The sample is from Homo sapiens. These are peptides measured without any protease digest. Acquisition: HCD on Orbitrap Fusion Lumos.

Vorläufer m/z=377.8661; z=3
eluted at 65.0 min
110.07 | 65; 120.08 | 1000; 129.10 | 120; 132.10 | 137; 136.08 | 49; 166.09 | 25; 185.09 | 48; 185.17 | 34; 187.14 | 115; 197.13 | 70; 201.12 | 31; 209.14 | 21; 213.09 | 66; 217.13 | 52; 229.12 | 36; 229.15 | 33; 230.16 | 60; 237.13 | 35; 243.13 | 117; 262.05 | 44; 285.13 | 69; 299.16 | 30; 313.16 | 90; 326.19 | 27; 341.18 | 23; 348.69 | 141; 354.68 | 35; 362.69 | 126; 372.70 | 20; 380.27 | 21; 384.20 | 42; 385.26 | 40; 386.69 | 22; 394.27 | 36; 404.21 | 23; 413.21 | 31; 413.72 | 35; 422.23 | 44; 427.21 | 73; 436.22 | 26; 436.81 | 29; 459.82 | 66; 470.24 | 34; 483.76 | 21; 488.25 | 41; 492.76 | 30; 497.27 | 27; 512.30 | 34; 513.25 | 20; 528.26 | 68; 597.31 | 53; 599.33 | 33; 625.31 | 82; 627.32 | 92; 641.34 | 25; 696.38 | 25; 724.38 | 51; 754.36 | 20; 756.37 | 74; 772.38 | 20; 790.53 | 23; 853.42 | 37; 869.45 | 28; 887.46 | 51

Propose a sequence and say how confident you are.
FPDKFHVEL [very high, 99%]

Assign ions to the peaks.
110.07 -> H immonium, 120.08 -> F immonium, 132.10 -> y1, 185.09 -> PD-CO internal, 201.12 -> VE-CO internal, 209.14 -> HV-CO internal, 213.09 -> PD internal, 217.13 -> a2, 229.12 -> VE internal, 237.13 -> HV internal, 243.13 -> y2-H2O, 285.13 -> FH internal, 341.18 -> PDK internal, 384.20 -> FHV internal, 386.69 -> b6^2, 470.24 -> b4-H2O, 483.76 -> y8-H2O^2, 488.25 -> b4, 492.76 -> y8^2, 497.27 -> y4, 512.30 -> KFHV internal, 513.25 -> FHVE internal, 528.26 -> DKFH internal, 625.31 -> PDKFH internal, 724.38 -> PDKFHV internal, 772.38 -> b6, 869.45 -> y7-H2O, 887.46 -> y7

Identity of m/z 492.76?
The m/z 492.76 peak is y8^2, meaning the last 8 residues (PDKFHVEL), charge 2+.

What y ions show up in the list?
y1, y4, y7 and y8.

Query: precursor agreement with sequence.
The expected m/z is 377.8660, making the error +0.4 ppm.

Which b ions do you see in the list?
b4 and b6.